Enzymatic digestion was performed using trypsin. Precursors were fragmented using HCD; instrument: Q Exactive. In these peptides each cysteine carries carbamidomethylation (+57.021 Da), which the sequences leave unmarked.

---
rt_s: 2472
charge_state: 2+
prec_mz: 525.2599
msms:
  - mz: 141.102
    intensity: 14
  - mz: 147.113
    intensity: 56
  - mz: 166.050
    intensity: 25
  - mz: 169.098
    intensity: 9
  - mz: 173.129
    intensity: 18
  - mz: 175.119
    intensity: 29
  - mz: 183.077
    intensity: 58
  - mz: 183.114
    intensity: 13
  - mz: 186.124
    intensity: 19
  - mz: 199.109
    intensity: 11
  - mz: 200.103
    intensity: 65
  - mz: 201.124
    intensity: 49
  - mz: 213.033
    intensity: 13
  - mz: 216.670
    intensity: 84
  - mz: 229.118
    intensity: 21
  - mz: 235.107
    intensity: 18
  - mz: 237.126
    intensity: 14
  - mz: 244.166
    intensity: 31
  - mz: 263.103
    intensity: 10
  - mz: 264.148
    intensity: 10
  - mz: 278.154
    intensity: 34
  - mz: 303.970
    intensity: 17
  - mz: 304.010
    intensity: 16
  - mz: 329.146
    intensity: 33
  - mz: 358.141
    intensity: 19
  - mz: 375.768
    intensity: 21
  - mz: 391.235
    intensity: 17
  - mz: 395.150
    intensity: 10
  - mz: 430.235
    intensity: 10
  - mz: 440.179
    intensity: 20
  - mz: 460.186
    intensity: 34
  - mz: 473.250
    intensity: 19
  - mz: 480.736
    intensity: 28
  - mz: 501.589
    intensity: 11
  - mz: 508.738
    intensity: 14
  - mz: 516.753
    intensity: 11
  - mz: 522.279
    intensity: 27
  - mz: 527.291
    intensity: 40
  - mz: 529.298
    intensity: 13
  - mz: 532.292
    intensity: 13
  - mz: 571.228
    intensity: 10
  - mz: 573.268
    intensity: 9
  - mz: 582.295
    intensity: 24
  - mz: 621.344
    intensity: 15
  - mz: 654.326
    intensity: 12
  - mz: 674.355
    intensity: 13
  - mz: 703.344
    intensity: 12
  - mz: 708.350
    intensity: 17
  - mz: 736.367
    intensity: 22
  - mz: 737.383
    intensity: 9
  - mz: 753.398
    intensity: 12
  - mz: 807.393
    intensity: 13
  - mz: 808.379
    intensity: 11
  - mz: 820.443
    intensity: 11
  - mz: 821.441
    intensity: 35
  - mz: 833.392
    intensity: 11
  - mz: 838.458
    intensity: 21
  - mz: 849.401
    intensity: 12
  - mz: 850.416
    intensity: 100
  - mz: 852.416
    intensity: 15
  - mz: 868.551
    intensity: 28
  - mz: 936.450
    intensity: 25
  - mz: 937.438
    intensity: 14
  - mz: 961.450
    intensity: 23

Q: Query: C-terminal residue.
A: K (lysine).

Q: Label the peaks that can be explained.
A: 147.113 [y1] | 278.154 [y2] | 391.235 [y3] | 522.279 [y4] | 621.344 [y5] | 736.367 [y6] | 850.416 [y7] | 200.103 [b2] | 833.392 [y7-NH3] | 961.450 [y8-NH3] | 480.736 [y8-H2O++] | 183.077 [b2-NH3] | 329.146 [internal NDV] | 460.186 [internal NDVM]

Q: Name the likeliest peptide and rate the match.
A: AQNDVMIMK (0.99)